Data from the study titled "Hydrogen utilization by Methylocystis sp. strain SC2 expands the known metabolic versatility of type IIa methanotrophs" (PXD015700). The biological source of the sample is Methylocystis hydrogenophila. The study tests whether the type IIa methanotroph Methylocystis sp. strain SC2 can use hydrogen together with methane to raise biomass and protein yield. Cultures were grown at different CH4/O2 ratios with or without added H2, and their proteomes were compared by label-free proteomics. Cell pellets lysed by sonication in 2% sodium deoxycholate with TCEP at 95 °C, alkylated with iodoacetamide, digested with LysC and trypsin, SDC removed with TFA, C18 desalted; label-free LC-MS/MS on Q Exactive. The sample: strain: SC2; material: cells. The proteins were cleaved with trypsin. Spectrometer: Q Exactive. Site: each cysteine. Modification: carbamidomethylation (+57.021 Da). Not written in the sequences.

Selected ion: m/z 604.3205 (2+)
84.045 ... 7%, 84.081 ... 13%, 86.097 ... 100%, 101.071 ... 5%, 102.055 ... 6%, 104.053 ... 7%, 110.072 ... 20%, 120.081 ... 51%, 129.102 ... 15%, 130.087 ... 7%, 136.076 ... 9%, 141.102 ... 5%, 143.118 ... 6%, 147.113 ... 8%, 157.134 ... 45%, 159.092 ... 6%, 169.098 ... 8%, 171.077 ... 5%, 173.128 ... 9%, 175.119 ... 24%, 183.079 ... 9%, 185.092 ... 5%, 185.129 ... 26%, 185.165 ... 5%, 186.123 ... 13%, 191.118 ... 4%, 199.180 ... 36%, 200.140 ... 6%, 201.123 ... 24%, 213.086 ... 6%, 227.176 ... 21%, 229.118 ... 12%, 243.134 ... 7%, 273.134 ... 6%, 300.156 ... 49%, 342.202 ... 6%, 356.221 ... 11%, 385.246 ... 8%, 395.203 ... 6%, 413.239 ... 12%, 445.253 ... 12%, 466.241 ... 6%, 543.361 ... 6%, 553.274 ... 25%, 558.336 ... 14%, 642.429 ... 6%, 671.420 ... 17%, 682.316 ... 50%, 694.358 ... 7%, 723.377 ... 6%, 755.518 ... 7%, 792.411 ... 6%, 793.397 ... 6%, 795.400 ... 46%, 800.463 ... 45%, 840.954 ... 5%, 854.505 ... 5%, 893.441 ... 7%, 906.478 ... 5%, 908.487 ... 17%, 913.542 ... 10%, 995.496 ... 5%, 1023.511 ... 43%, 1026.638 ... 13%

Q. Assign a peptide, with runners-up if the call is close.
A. ALDLLESAGYR
Posterior probability: 0.99

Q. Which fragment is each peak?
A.
| m/z | ion |
|---|---|
| 86.097 | immonium L/I |
| 682.316 | y6 |
| 300.156 | b3 |
| 795.400 | y7 |
| 157.134 | a2 |
| 1023.511 | y9 |
| 199.180 | int. LL-CO |
| 185.129 | b2 |
| 553.274 | y5 |
| 175.119 | y1 |
| 201.123 | int. LD-CO |
| 227.176 | int. LL |
| 908.487 | y8 |
| 413.239 | b4 |
| 229.118 | int. LD |
| 356.221 | int. LLE |
| 136.076 | immonium Y |
| 385.246 | a4 |
| 84.045 | immonium E-H2O |
| 243.134 | int. LE |
| 466.241 | y4 |
| 395.203 | y3 |
| 102.055 | immonium E |
| 342.202 | int. LDL |

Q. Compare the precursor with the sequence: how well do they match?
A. m/z calculated: 604.3195. Resulting error: +1.7 ppm.

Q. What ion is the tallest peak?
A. The ion immonium L/I gives the peak at m/z 86.097; it corresponds to the immonium ion of leucine or isoleucine.